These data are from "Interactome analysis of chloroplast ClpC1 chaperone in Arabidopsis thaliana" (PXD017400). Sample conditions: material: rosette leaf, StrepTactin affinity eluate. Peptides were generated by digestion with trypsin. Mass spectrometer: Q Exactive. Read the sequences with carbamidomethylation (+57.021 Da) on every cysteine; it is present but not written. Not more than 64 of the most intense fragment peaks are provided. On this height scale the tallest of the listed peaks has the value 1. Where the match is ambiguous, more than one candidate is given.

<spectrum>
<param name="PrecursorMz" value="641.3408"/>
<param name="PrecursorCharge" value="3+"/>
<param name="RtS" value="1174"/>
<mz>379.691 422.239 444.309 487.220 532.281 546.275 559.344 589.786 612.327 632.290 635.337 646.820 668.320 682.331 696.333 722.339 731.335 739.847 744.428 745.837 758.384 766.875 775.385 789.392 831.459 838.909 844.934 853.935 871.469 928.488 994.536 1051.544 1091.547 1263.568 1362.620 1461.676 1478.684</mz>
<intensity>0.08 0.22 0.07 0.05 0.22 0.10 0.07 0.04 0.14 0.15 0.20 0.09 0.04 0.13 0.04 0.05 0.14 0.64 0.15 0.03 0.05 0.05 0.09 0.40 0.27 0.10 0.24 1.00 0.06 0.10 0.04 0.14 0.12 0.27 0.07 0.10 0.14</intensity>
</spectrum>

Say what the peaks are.
379.691 [b6^2], 444.309 [y4], 546.275 [b9^2], 559.344 [y5], 589.786 [b10^2], 612.327 [y16^3], 635.337 [prec-18^3], 646.820 [b11^2], 682.331 [b12^2], 731.335 [b13-17^2], 739.847 [b13^2], 744.428 [y7], 758.384 [b6], 789.392 [b14^2], 831.459 [y8], 838.909 [b15^2], 844.934 [y15-18^2], 853.935 [y15^2], 871.469 [b7], 928.488 [b8], 994.536 [y9], 1051.544 [y10], 1091.547 [b9], 1461.676 [b13-17], 1478.684 [b13]

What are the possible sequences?
1. SKQEREIGYSNADVVVK: secure